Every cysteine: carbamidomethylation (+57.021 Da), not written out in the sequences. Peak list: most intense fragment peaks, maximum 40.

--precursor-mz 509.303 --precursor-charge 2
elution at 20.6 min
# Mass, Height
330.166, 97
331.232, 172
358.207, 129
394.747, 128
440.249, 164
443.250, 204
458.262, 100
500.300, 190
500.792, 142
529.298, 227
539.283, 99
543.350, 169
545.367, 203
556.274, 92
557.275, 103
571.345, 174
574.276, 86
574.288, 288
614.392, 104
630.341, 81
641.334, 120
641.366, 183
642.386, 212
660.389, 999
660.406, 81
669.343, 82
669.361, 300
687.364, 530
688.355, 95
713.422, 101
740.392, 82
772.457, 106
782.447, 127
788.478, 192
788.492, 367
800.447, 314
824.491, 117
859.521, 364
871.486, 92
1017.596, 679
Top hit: GTAKDTLLAK (confidence 99%)
Backbone bonds with an ion: 7 of 9 | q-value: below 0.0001 | Protein: Glutamate-1-semialdehyde 2,1-aminomutase (hemL, A0A3M7TFZ2) | Protein positions: 173-182 | Stretches of unproven order: G1-T2, T6-L7
Peak assignments:
  331.232 y(3)
  545.367 y(5)
  660.389 y(6)
  788.492 y(7)
  394.747 y(7)^2
  859.521 y(8)
  358.207 b(4)
  687.364 b(7)
  800.447 b(8)
  871.486 b(9)
  642.386 y(6)-H2O
  556.274 b(6)-H2O
  669.361 b(7)-H2O
  772.457 a(8)
  1017.596 prec
  330.166 internal-DTL
  443.250 internal-DTLL
  458.262 internal-KDTL

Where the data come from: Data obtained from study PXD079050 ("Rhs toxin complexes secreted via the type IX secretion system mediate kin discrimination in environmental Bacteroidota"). Organism: Chryseobacterium nematophagum. Recorded for this sample: material: culture supernatant (secreted proteins); time: overnight culture; extract: TCA precipitation. Protease for the digest: trypsin. The instrument was timsTOF HT.